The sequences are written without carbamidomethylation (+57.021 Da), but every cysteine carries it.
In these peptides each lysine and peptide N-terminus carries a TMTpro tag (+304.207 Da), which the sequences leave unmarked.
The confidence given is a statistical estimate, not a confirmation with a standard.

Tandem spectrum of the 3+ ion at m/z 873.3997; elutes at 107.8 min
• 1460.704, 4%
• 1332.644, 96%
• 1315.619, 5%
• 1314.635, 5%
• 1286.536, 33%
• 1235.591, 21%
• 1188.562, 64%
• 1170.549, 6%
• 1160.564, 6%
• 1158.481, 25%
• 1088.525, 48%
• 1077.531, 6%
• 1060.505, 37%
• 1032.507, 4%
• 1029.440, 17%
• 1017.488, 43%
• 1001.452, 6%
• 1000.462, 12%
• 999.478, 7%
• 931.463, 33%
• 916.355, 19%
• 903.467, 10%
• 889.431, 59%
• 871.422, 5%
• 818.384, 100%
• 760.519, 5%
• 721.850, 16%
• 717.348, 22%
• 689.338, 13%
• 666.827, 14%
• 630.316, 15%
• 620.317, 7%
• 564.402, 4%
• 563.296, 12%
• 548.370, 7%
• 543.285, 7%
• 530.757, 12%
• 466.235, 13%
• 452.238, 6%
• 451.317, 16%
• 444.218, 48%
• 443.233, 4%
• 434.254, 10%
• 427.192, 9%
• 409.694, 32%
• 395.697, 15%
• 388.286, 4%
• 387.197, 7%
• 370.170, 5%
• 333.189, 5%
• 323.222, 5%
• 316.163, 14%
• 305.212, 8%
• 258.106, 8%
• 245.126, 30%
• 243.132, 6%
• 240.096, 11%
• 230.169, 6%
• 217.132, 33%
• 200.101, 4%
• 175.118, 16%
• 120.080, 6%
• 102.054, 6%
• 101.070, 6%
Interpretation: EEGS[+79.9663]ELEQPFAQATSSVGPDR
Posterior probability: 98%
PTMs: phosphorylation on S4
Monoisotopic mass: 2617.1870 Da
Mass error: -3.7 ppm
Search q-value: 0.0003
Observed mass: 2617.177 Da
Order not shown by the fragments: S4-E5, A13-T14, P19-D20
Annotation: 101.070 imm. Q, 102.054 imm. E, 120.080 imm. F, 175.118 y1, 200.101 internal-AQ, 217.132 internal-PF-CO, 240.096 internal-EQ-H2O, 243.132 internal-EL, 245.126 internal-PF, 258.106 internal-EQ, 305.212 cleaved tag, 316.163 internal-PFA, 370.170 y3-NH3, 387.197 y3, 427.192 y4-NH3, 434.254 b1, 444.218 y4, 543.285 y5, 563.296 b2, 620.317 b3, 630.316 y6, 666.827 y13²⁺, 689.338 b4-H3PO4, 717.348 y7, 721.850 y14-H2O²⁺, 818.384 b5-H3PO4, 871.422 y9-H2O, 889.431 y9, 916.355 b5, 931.463 b6-H3PO4, 999.478 y10-H2O, 1000.462 y10-NH3, 1017.488 y10, 1029.440 b6, 1060.505 b7-H3PO4, 1088.525 y11, 1158.481 b7, 1188.562 b8-H3PO4, 1235.591 y12, 1286.536 b8, 1314.635 y13-H2O, 1315.619 y13-NH3, 1332.644 y13, 1460.704 y14

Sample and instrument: The sample: fraction: 6. Cleaved with trypsin. The fragmentation method was HCD.